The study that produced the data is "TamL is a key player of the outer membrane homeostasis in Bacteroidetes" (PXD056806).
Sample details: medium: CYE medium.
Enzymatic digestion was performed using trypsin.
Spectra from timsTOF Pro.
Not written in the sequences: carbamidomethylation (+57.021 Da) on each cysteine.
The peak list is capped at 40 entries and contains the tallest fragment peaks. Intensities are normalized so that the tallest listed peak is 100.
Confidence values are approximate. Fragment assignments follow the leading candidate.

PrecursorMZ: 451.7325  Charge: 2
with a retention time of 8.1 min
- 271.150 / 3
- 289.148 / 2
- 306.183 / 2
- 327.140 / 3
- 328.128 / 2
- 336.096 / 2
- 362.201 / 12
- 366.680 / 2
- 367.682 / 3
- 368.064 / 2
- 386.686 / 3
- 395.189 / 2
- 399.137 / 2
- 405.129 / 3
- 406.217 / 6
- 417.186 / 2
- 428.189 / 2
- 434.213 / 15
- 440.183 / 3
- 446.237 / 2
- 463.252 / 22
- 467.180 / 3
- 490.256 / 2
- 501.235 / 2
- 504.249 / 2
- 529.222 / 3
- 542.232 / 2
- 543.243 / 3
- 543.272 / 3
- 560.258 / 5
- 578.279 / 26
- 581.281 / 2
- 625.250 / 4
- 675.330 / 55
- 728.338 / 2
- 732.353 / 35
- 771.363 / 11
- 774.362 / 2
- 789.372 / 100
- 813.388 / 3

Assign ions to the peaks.
  362.201 y4
  463.252 y5 +T
  578.279 y6 +D
  675.330 y7 +P
  732.353 y8 +G
  366.680 y8^2
  789.372 y9 +G
  395.189 y9^2
  771.363 y9-H2O
  529.222 int(PDTGGT)

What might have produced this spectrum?
LGGPDTGGTK
Confidence: very high, 99%

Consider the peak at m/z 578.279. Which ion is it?
m/z 578.279 is labelled y6, which refers to the last 6 residues (DTGGTK), charge 1+.

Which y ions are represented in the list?
y4, y5, y6, y7, y8 and y9.

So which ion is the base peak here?
The peak at m/z 789.372 is y9: the last 9 residues (GGPDTGGTK), charge 1+.

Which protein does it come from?
RagB/SusD domain protein (Fjoh_2044, A5FI96), residues 517 to 526.